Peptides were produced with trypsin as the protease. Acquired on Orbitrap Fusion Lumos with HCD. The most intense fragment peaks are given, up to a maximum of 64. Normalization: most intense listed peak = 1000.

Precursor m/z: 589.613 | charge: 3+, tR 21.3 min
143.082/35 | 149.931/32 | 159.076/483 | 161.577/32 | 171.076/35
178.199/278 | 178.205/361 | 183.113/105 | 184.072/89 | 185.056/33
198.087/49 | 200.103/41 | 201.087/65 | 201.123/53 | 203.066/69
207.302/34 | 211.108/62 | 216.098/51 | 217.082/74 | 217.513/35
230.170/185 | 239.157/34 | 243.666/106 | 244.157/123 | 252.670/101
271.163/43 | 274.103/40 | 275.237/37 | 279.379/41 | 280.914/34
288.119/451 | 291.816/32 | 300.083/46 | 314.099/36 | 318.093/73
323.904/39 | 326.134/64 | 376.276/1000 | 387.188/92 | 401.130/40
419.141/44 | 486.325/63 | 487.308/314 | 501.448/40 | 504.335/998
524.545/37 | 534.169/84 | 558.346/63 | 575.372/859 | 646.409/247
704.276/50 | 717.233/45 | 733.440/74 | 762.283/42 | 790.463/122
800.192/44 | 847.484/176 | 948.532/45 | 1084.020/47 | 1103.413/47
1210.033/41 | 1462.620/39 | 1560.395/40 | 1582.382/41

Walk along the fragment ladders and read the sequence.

The precursor sits at m/z 589.613 with charge 3+, so the neutral mass is 1765.817 Da.

The y series goes from the C-terminus, and its starting value is water plus a proton (19.018):
y1 376.276: +357.258 = K(+229.16)
y2 504.335: +128.059 = Q
y3 575.372: +71.037 = A
y4 646.409: +71.037 = A
y5 733.440: +87.031 = S
y6 790.463: +57.023 = G
y7 847.484: +57.021 = G
y8 948.532: +101.048 = T
Subtracting the last y ion from MH+: 818.29 = a gap, left open

b ladder as read from the N-terminus, with a proton (1.007) as the base:
b2 159.076: +158.069 = a gap (could be A + S, or G + T, in either order)
b3 288.119: +129.043 = E
b4 387.188: +99.069 = V
b ion 704.276: +317.088 = a gap, left open

Joining the ladders at b 704.276 and y 948.532: 115.02 = D

Reading, N- to C-terminus: [gap 158.069]EV[gap 317.088]DTGGSAAQK(tmt) (unresolved stretches are given as masses).

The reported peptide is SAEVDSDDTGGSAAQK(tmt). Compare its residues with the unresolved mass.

SA weighs 158.069, for the gap of 158.069.
DSD weighs 317.086, for the gap of 317.088.
Calculated mass 1765.817 Da; observed 1765.817 Da.

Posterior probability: 0.99
Ions assigned: 143.082 (internal-AA), 159.076 (b2), 185.056 (internal-DS-H2O), 198.087 (internal-TGG-H2O), 200.103 (internal-AQ), 201.087 (internal-AE), 203.066 (internal-DS), 216.098 (internal-TGG), 217.082 (internal-DT), 230.170 (tag ion), 244.157 (y2-NH3++), 252.670 (y2++), 274.103 (internal-DTG), 288.119 (b3), 300.083 (internal-DSD-H2O), 318.093 (internal-DSD), 376.276 (y1), 387.188 (b4), 419.141 (internal-SDDT), 486.325 (y2-H2O), 487.308 (y2-NH3), 504.335 (y2), 558.346 (y3-NH3), 575.372 (y3), 646.409 (y4), 704.276 (b7), 733.440 (y5), 790.463 (y6), 847.484 (y7), 948.532 (y8), 1103.413 (b12-H2O)